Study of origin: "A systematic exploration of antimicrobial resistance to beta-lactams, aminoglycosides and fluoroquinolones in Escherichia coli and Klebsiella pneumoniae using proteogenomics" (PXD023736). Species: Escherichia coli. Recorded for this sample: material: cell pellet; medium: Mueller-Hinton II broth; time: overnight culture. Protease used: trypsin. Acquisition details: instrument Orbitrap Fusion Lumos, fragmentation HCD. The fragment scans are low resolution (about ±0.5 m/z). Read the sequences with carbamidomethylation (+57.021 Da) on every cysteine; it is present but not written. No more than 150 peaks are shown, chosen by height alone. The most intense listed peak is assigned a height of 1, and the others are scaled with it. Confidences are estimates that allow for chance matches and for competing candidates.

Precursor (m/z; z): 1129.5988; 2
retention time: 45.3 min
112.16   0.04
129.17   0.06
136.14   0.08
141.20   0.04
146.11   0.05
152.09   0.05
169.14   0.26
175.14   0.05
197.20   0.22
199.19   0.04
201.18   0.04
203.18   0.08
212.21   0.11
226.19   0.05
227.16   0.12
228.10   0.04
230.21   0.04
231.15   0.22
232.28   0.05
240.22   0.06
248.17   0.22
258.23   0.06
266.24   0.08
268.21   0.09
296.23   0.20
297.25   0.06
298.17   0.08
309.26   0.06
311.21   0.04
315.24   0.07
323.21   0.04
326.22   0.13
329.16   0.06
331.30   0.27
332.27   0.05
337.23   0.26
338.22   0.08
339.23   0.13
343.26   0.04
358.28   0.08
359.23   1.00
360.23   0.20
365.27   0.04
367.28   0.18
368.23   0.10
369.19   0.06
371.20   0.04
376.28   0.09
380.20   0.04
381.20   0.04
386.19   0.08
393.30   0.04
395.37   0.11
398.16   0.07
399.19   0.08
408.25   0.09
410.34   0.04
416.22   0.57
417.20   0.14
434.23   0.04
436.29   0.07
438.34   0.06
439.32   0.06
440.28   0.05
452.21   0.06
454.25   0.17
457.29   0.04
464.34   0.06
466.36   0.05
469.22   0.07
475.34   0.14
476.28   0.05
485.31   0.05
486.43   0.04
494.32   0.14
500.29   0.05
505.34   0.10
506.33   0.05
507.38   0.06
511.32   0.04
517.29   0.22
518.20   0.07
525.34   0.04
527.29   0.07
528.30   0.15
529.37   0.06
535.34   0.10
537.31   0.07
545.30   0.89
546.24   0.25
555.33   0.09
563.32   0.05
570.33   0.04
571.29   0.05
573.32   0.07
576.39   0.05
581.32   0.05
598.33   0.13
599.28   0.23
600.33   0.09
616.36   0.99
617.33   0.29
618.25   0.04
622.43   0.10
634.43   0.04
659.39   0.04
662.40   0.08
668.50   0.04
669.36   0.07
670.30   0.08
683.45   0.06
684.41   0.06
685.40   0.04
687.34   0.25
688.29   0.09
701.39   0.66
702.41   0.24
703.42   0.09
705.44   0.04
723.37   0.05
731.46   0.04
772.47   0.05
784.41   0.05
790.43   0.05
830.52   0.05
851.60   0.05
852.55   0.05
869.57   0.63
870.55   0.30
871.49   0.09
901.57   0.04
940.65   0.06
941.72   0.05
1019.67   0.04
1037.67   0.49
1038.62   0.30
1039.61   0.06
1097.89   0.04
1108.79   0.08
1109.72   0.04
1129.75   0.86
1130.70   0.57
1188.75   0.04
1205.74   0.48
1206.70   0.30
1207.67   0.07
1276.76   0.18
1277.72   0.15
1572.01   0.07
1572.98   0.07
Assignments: 248.17 [y_2], 376.28 [y_3], 475.34 [y_4], 701.39 [y_6], 772.47 [y_7], 869.57 [y_8], 940.65 [y_9], 1037.67 [y_10], 1205.74 [y_12], 1276.76 [y_13], 1572.01 [y_16], 231.15 [b_2], 359.23 [b_3], 416.22 [b_4], 545.30 [b_5], 616.36 [b_6], 687.34 [b_7], 784.41 [b_8], 129.17 [y_1-H2O], 230.21 [y_2-H2O], 358.28 [y_3-H2O], 457.29 [y_4-H2O], 683.45 [y_6-H2O], 851.60 [y_8-H2O], 852.55 [y_8-NH3], 1019.67 [y_10-H2O], 1188.75 [y_12-NH3], 398.16 [b_4-H2O], 399.19 [b_4-NH3], 527.29 [b_5-H2O], 528.30 [b_5-NH3], 598.33 [b_6-H2O], 599.28 [b_6-NH3], 669.36 [b_7-H2O], 670.30 [b_7-NH3], 146.11 [a_1], 203.18 [a_2], 331.30 [a_3], 517.29 [a_5], 659.39 [a_7], 360.23 [b_3 M+1], 417.20 [b_4 M+1], 476.28 [y_4 M+1], 529.37 [b_5-NH3 M+1], 546.24 [b_5 M+1], 600.33 [b_6-NH3 M+1], 617.33 [b_6 M+1], 688.29 [b_7 M+1], 702.41 [y_6 M+1], 870.55 [y_8 M+1], 941.72 [y_9 M+1], 1038.62 [y_10 M+1], 1206.70 [y_12 M+1], 1277.72 [y_13 M+1], 1572.98 [y_16 M+1]
Candidate: (+26)-FGQGEAAPVVAPAPAPAPEVQTK (fairly high)
PTMs: an acetaldehyde adduct on the N-terminus
Calculated monoisotopic mass: 2257.1743 Da
Precursor error: +3.9 ppm
Intensity explained: 59%
Bond coverage: 17 of 22
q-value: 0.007
Protein: Outer membrane protein A (ompA, P0A911)